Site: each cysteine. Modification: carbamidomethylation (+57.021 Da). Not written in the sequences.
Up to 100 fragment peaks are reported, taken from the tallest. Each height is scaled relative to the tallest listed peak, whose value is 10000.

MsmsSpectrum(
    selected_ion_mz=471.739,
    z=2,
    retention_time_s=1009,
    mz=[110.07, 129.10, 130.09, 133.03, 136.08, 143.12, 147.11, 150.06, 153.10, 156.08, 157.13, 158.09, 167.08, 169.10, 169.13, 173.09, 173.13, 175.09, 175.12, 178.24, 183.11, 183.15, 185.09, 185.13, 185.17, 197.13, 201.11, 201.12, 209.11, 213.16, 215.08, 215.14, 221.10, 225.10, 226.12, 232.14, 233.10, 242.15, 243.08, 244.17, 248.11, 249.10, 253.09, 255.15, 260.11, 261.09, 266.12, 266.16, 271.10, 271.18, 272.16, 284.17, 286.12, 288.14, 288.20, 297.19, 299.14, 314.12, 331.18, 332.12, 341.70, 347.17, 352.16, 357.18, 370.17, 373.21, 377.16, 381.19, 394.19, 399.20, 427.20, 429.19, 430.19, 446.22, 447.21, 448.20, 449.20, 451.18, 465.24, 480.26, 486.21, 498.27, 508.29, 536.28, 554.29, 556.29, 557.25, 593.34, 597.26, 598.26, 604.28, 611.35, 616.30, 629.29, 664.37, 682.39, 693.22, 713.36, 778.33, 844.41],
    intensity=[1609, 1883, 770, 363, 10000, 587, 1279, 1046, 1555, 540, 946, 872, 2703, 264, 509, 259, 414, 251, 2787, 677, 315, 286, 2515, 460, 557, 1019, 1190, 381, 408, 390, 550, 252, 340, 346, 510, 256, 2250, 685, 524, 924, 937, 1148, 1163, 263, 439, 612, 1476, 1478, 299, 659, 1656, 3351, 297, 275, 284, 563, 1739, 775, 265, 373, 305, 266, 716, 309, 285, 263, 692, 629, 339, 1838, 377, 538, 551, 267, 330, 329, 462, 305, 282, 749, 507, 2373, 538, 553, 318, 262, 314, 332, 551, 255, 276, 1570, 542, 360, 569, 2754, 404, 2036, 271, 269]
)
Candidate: EMALVDHK
Est. probability: 99%
PTMs: none
Monoisotopic mass: 941.4641 Da
Matched intensity: 31%
Cleavages seen: 6 of 7
Observed mass: 941.463 Da
Order not shown by the fragments: E1-M2
Labelled peaks: {"147.11": "y(1)", "284.17": "y(2)", "399.20": "y(3)", "498.27": "y(4)", "611.35": "y(5)", "682.39": "y(6)", "341.70": "y(6)^2+", "261.09": "b(2)", "332.12": "b(3)", "129.10": "y(1)-H2O", "130.09": "y(1)-NH3", "266.16": "y(2)-H2O", "381.19": "y(3)-H2O", "480.26": "y(4)-H2O", "593.34": "y(5)-H2O", "664.37": "y(6)-H2O", "243.08": "b(2)-H2O", "314.12": "b(3)-H2O", "233.10": "a(2)", "352.16": "int(VDH)", "110.07": "immonium H"}

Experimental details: Sample from Moorella thermoacetica ATCC 39073. Sample details: strain: ATCC 39073. Digestion: trypsin. Mass spectrometer Orbitrap Fusion Lumos, fragmentation HCD.